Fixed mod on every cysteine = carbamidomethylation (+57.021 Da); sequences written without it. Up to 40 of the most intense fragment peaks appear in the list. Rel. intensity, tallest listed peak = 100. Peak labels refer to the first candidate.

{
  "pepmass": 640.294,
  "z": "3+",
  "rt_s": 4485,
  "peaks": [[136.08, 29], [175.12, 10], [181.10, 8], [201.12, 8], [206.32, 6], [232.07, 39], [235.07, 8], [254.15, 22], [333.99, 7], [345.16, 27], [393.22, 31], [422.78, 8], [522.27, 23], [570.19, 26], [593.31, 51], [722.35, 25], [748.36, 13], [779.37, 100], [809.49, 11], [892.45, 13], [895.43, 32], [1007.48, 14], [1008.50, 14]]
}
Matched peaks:
ion	m/z
y1+ +R	175.12
y3+ +FA	393.22
y4+ +E	522.27
y5+ +A	593.31
y6+ +E	722.35
y7+ +G	779.37
y8+ +L	892.45
y9+ +D	1007.48
b2+ +AC	232.07
b3+ +L	345.16
internal IS	201.12
internal SM(+15.99)	235.07
Imm-Y	136.08
Top hit: ACLISM(+15.99)GYDLGEAEFAR
Confidence in the match: 99%
PTMs: oxidation on M6; Molecular formula: C82H127N21O28S2; Theoretical neutral mass: 1917.8601 Da; Explained intensity: 72%; Backbone bonds with an ion: 10 of 16; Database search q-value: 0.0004; Source protein: Alpha-actinin-2 (Actn2, Q9JI91); Position in protein: 780-796; Species: Mus musculus; Order not fixed by the main ion series: A1-C2, I4-Y8, F15-A16

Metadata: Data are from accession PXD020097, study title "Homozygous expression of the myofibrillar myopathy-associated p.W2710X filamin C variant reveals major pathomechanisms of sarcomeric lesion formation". The specimen is from Mus musculus. Laser microdissection of type I and II soleus fiber sarcoplasm; formic acid lysis, reduction/alkylation, tryptic digestion; ~200 ng peptides on UltiMate 3000 nano LC coupled to Q Exactive, label-free DDA; Mascot search, spectral counting. Experimental condition: material: soleus muscle fiber sarcoplasm, laser-microdissected; extract: tryptic digest. Cleavage enzyme: trypsin. The peptides were measured on Q Exactive.